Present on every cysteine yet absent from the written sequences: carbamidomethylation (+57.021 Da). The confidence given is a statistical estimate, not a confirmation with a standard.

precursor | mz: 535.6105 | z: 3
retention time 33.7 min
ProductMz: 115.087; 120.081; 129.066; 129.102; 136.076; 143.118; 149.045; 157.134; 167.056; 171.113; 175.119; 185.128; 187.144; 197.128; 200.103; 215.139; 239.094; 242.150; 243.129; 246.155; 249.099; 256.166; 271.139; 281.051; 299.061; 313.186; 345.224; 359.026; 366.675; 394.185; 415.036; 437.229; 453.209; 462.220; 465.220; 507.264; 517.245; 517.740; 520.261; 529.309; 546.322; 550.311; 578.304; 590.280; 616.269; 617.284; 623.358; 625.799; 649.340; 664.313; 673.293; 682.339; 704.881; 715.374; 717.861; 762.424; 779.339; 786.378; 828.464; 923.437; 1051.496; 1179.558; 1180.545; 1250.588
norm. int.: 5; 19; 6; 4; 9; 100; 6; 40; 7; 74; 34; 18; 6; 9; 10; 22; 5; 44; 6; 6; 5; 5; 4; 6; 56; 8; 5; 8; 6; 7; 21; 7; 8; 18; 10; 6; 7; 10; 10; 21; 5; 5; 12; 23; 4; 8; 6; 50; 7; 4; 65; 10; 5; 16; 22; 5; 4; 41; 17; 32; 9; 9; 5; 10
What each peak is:
175.119 → y1 +R
453.209 → y3 +YD
616.269 → y4 +Y
673.293 → y5 +G
786.378 → y6 +I
923.437 → y7 +H
462.220 → y7++
1051.496 → y8 +Q
1179.558 → y10 +GA
590.280 → y10++
1250.588 → y11 +A
625.799 → y11++
682.339 → y12++ +I
717.861 → y13++ +A
171.113 → b2 +AV
242.150 → b3 +A
517.245 → y8-H2O++
517.740 → y8-NH3++
617.284 → y11-NH3++
649.340 → b13-H2O++
143.118 → a2
129.066 → AG internal
157.134 → AI-CO internal
185.128 → AI internal
200.103 → AQ internal
256.166 → AIA internal
313.186 → AIAG internal
394.185 → GAQH internal
136.076 → Imm-Y
First choice: AVAIAGAQHIGYYDR, 99%
Modifications: none
Chemical formula: C72H109N21O21
Explained intensity: 67%
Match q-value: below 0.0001
Source protein: Uncharacterized protein (FRAAL2323, Q0RNB7)
Measured neutral mass: 1603.810 Da
Stretches of unproven order: A1-V2, G6-A7, Y13-D14

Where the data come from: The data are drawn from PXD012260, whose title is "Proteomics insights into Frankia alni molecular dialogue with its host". This sample is of Frankia alni ACN14a origin. Proteomic profiling of the nitrogen-fixing actinobacterium Frankia alni ACN14a to define proteins involved in its molecular dialogue with its actinorhizal plant host. The sample: strain: ACN14a. Protein cleavage by trypsin. These spectra were measured on Q Exactive.